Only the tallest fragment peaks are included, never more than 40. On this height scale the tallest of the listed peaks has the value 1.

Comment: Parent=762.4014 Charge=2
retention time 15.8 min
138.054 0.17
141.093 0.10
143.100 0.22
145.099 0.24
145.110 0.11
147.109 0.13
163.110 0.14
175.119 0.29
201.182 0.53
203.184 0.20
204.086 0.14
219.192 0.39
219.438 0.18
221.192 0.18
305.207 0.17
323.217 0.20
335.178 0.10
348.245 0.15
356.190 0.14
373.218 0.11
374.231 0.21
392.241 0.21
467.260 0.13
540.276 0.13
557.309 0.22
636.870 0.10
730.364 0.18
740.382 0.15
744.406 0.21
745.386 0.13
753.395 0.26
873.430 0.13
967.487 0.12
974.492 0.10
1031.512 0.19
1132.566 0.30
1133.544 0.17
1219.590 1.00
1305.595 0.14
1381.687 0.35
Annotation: 175.12 y(1); 373.22 y(3); 557.31 y(5); 745.39 y(7); 873.43 y(9); 974.49 y(10); 1031.51 y(11); 1132.57 y(12); 392.24 b(1); 967.49 b(8); 356.19 y(3)-17; 540.28 y(5)-17; 753.40 p-18(2+)
Proposed peptide: [+304.2054]-STGTGASTPSPTR, secure, 99%
Formula: C55[13C]7H106N19[15N]O24
Monoisotopic mass: 1522.7894 Da
Mass error: -0.8 ppm
Share of listed intensity explained: 28%
Bonds covered: 8 of 12
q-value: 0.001
Organism: Penaeus vannamei
Observed mass: 1522.788 Da

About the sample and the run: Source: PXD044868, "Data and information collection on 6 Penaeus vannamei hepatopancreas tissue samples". The sample comes from Penaeus vannamei. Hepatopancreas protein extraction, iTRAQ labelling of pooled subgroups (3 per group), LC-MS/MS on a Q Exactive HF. Conditions of this sample: material: hepatopancreas; treatment: white spot syndrome virus infection; time: 12 h post infection. Enzyme: trypsin. Measurements were performed with Q Exactive HF as the instrument.